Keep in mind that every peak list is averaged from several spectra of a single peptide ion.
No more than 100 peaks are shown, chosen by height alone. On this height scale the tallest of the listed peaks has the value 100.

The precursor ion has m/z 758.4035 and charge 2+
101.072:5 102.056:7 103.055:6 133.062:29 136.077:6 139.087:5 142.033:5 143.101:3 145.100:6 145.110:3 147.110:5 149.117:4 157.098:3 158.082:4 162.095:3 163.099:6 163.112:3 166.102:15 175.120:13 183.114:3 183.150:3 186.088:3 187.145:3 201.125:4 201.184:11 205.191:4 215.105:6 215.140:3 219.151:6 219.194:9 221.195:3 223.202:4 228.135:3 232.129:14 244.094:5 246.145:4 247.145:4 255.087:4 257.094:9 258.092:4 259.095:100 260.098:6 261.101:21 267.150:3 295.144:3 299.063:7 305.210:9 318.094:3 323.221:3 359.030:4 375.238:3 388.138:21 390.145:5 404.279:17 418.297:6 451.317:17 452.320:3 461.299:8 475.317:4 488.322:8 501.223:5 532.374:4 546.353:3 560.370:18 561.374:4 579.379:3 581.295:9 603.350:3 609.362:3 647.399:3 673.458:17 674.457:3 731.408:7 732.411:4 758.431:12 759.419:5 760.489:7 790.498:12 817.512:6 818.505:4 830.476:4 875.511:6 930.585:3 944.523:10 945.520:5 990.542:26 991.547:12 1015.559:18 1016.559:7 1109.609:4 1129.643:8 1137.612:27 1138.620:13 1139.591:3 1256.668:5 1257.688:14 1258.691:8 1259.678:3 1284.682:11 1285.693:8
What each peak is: y1 133.062; y2-NH3 215.105; y2 232.129; tag ion 305.210; internal SN(+0.98)D 318.094; b1 404.279; b2 461.299; a3 532.374; b3 560.370; b3 13C 561.374; b4 673.458; b4 13C 674.457; b5 760.489; b6 875.511; b7 990.542; b7 13C 991.547; a8 1109.609; b8 1137.612; b8 13C 1138.620; a9 1256.668; b9 1284.682; b9 13C 1285.693
Best candidate: (+304.21)-VGVLSN(+0.98)DFFVN, probability 0.99
PTMs: an iTRAQ 8-plex tag on the N-terminus and deamidation on N6
Elemental formula: C63[13C]7H106N15[15N]O21
Explained intensity: 31%
Backbone bonds with an ion: 10 of 10
Protein's organism: Escherichia coli
Residues whose order the peaks leave open: none

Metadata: Source species: Escherichia coli. Which fragmentation method? HCD.